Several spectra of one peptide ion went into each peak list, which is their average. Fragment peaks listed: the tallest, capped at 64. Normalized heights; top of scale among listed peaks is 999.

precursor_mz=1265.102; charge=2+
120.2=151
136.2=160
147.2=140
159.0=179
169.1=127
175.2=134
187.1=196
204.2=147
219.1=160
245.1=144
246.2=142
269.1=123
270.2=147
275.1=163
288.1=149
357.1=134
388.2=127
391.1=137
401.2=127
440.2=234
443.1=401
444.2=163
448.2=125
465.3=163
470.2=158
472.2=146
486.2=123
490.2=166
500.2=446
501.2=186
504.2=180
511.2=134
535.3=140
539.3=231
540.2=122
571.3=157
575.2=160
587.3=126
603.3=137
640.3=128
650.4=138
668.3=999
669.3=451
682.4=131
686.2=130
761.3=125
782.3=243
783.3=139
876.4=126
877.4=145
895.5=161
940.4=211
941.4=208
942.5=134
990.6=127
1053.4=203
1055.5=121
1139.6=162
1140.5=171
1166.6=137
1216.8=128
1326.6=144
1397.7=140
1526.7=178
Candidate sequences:
* LGDAM[Oxidation]VTWIEAWDELN[Deamidated]PAGPAAGK (confident, 99%)
Mods: oxidation on M5 and deamidation on N16; Intensity explained: 47%; Bonds covered: 15 of 23; Order not fixed by the main ion series: L1-A4, T7-I9, D13-L15, P20-A21
Peaks accounted for:
147.2  y1
204.2  y2
275.1  y3
443.1  y5
500.2  y6
571.3  y7
668.3  y8
783.3  y9
1140.5  y12
1326.6  y13
1397.7  y14
1526.7  y15
357.1  b4
504.2  b5
603.3  b6
187.1  y2-NH3
650.4  y8-H2O
486.2  b5-H2O
686.2  b7-H2O
575.2  a6
159.0  Imm-W
444.2  y5 M+1
501.2  y6 M+1
669.3  y8 M+1

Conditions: This sample is of Zea mays origin. Fragment ions were generated by HCD. MS2 resolution: low (0.5 m/z tolerance).